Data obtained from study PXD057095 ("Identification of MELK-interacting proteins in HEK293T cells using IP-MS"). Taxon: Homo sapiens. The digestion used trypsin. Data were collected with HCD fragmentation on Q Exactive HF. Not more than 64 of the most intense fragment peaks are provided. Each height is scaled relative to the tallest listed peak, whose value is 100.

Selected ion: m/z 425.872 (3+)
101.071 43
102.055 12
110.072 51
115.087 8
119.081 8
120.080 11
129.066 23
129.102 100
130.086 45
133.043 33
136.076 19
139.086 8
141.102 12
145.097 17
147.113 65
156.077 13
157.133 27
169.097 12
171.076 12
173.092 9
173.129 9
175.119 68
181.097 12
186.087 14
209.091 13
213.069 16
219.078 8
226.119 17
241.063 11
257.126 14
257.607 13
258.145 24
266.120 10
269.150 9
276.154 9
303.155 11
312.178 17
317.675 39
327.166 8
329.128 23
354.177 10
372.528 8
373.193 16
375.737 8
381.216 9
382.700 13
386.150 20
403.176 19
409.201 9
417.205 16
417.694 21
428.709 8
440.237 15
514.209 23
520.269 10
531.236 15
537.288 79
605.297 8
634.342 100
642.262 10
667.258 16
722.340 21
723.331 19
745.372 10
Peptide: C(cam)PAGQQPPQHR
Reliability: 99%
Modifications: carbamidomethylation on C1 | Elemental formula: C52H82N20O16S | Theoretical neutral mass: 1274.5938 Da | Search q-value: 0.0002 | From protein: Neurabin-2 (PPP1R9B, Q96SB3) | Species: Homo sapiens | Neutral mass: 1274.594 Da
Explained peaks:
mz,ion
175.119,y1
312.178,y2
440.237,y3
537.288,y4
269.150,y4++
634.342,y5
317.675,y5++
372.528,y10+++
329.128,b3
386.150,b4
514.209,b5
642.262,b6
745.372,y6-NH3
373.193,y6-NH3++
133.043,a1
226.119,PAG internal
257.126,AGQ internal
354.177,QQP internal
101.071,Q immonium
110.072,H immonium